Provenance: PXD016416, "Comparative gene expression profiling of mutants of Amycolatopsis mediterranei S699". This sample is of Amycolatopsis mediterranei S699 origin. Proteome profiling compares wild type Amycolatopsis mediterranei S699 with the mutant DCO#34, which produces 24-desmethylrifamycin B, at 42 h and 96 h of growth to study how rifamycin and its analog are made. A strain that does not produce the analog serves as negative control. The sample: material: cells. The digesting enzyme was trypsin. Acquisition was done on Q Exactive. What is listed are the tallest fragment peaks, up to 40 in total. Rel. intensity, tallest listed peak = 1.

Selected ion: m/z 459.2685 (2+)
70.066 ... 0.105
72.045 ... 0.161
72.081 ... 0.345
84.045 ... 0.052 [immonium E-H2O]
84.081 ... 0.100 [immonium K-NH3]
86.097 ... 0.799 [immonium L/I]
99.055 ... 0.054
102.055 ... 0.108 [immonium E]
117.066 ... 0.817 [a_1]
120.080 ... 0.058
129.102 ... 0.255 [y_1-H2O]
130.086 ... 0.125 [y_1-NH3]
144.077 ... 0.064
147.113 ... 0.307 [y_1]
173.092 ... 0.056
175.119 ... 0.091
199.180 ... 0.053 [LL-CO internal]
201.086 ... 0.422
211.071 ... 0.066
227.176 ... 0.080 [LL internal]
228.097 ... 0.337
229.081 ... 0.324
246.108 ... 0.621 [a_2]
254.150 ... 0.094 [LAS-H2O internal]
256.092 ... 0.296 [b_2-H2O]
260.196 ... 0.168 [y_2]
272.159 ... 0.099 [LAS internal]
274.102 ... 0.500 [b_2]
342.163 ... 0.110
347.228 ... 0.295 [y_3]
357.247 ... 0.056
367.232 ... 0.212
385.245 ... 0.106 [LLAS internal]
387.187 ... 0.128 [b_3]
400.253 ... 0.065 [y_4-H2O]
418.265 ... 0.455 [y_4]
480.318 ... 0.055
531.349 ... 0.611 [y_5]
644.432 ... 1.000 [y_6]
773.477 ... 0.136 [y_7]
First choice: [+57.0215]-SELLASIK
Posterior probability: 0.75
Runners-up: SE[+57.0215]LLASIK, 0.10
Organism: Amycolatopsis mediterranei